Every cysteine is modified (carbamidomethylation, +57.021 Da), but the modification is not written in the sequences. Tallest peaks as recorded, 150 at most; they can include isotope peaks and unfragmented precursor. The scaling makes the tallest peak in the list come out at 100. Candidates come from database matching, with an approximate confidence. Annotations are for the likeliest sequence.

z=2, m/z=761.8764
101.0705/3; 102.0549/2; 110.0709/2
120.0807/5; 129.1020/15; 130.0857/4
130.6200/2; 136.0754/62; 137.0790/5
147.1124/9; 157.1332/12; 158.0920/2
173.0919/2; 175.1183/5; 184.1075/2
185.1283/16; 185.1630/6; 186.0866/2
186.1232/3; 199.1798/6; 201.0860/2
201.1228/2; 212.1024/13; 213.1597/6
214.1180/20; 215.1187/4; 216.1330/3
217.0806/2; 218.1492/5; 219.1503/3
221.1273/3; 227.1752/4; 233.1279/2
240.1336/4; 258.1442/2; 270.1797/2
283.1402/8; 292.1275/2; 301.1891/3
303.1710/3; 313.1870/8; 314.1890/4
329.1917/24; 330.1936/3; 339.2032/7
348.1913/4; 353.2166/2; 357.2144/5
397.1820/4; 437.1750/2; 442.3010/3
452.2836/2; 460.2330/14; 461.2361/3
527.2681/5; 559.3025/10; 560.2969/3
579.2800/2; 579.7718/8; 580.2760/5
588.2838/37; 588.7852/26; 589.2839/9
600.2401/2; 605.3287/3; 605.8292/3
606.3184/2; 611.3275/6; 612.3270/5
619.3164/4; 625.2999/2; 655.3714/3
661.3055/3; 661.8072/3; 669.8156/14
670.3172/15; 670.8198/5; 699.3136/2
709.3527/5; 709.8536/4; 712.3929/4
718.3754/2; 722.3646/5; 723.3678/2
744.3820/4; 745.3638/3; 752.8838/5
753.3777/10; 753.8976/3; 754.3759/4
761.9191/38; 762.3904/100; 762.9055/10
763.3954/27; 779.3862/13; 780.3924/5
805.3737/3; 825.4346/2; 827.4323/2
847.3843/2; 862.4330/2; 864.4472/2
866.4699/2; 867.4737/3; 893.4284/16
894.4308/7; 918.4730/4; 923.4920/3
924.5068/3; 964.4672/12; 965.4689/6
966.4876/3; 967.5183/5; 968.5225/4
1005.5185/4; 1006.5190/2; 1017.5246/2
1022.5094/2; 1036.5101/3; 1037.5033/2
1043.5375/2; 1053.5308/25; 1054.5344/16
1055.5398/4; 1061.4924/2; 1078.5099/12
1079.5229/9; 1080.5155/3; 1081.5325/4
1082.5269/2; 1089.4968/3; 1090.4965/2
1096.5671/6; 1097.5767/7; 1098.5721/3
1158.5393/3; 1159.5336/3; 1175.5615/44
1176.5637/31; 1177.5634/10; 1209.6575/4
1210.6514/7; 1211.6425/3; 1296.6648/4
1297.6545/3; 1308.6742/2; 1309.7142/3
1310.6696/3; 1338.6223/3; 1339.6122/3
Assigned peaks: [(136.08, "imm(Y)"), (137.08, "imm(Y) iso1"), (157.13, "a2"), (158.09, "y1-NH3"), (175.12, "y1"), (184.11, "internal PN-CO"), (185.13, "b2"), (186.09, "internal NA"), (212.10, "internal PN"), (283.14, "internal PNA"), (329.19, "y3"), (330.19, "y3 iso1"), (348.19, "b3"), (397.18, "internal PNAN"), (460.23, "y4"), (461.24, "y4 iso1"), (559.30, "y5"), (579.77, "y11-NH3++"), (580.28, "y11-NH3++ iso1"), (588.28, "y11++"), (588.79, "y11++ iso1"), (589.28, "y11++ iso2"), (661.31, "y12-NH3++"), (661.81, "y12-NH3++ iso1"), (669.82, "y12++"), (670.32, "y12++ iso1"), (670.82, "y12++ iso2"), (722.36, "y6"), (723.37, "y6 iso1"), (779.39, "y7"), (780.39, "y7 iso1"), (893.43, "y8"), (894.43, "y8 iso1"), (1078.51, "y10"), (1158.54, "y11-NH3"), (1159.53, "y11-NH3 iso1"), (1175.56, "y11"), (1176.56, "y11 iso1"), (1177.56, "y11 iso2"), (1338.62, "y12")]
Assignment: ALYPNANGYVMPGR
Conf.: 0.99
Modifications: none
Intensity explained: 43%
Bonds covered: 10 of 13
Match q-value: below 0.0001
Neutral mass: 1521.738 Da
Residues the ladder does not order: A1-L2, N5-A6, P12-G13
Another precursor seems to contribute: VLGSIPELGNNQPGK [z=2] - y1 147.11, b2 213.16, b3 270.18, y3 301.19, b4 357.21, y8 827.43, y10 1053.53, y13 1310.67

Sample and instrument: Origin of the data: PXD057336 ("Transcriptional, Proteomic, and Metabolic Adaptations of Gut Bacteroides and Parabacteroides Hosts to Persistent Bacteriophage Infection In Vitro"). Digest: trypsin. Data were collected with HCD fragmentation on Orbitrap Exploris 480.